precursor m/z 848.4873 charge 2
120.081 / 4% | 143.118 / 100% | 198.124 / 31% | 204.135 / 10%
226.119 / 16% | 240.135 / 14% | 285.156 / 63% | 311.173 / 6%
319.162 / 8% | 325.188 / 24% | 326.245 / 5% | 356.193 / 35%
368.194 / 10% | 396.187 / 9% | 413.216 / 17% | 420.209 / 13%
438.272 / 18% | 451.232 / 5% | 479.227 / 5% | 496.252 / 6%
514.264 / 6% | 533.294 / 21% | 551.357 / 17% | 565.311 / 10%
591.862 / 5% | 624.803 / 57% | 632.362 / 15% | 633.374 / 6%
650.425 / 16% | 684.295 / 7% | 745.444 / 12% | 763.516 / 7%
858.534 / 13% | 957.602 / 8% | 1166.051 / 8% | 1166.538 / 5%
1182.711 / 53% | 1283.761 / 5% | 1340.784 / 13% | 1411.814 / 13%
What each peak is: 143.12 a1; 198.12 int. PQ-CO; 204.14 y2; 226.12 int. PQ; 285.16 b2; 319.16 y3; 325.19 int. PQV; 326.25 int. VLL; 356.19 b3; 396.19 b4-NH3; 413.22 b4; 420.21 y4; 438.27 int. PQVL; 496.25 b5-H2O; 514.26 b5; 533.29 y5; 551.36 int. PQVLL; 591.86 y11++; 632.36 y6; 633.37 y12-H2O++; 650.43 int. PQVLLV; 745.44 y7; 858.53 y8; 957.60 y9; 1182.71 y11; 1283.76 y12; 1340.78 y13; 1411.81 y14
Peptide matches:
1. [Carbamidomethyl]-INAGTPQVLLVLTDGK [fair]
Neutral mass: 1694.960 Da

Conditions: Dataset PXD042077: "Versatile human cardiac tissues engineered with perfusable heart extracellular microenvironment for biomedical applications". Species: Sus scrofa domesticus. enzyme=trypsin. Acquisition details: instrument Q Exactive HF, fragmentation HCD.